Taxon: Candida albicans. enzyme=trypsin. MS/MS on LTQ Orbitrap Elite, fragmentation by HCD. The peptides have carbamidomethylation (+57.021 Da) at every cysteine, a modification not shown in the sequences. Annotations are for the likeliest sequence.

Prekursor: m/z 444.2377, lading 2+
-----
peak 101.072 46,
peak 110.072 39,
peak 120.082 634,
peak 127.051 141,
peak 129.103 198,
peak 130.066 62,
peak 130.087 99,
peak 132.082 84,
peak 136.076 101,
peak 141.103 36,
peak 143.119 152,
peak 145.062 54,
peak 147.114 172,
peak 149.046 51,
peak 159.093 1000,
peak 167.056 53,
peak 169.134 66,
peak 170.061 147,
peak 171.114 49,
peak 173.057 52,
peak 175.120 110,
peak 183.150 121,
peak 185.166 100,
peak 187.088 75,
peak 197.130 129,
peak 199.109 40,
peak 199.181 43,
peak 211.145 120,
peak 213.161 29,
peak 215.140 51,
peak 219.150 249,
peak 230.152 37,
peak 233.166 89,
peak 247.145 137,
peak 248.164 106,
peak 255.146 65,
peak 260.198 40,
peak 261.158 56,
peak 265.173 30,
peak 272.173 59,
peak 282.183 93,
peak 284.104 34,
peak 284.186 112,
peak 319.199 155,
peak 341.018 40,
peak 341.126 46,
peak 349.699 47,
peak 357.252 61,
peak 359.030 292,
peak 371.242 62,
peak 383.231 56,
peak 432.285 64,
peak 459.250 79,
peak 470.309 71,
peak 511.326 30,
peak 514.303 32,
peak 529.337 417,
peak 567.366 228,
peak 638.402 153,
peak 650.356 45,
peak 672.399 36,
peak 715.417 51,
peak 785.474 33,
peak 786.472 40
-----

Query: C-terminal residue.
Lysine, symbol K.

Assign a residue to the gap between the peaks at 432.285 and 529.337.
The match is proline (P): gap 97.052, residue mass 97.053.

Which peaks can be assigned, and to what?
mz,ion
147.114,y1
248.164,y2
319.199,y3
432.285,y4
529.337,y5
265.173,y5^2+
715.417,y6
173.057,b2
129.103,y1-18
130.087,y1-17
230.152,y2-18
511.326,y5-18
349.699,y6-17^2+
341.126,b3-18
145.062,a2
282.183,PLA internal
383.231,PLAT internal
159.093,immonium W

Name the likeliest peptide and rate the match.
GDWPLATK 0.99

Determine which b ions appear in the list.
b2.

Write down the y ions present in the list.
y1, y2, y3, y4, y5 and y6.

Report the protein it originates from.
Alcohol dehydrogenase 2 (ADH2, O94038), residues 53 to 60 (other genes whose proteins hold it: 1).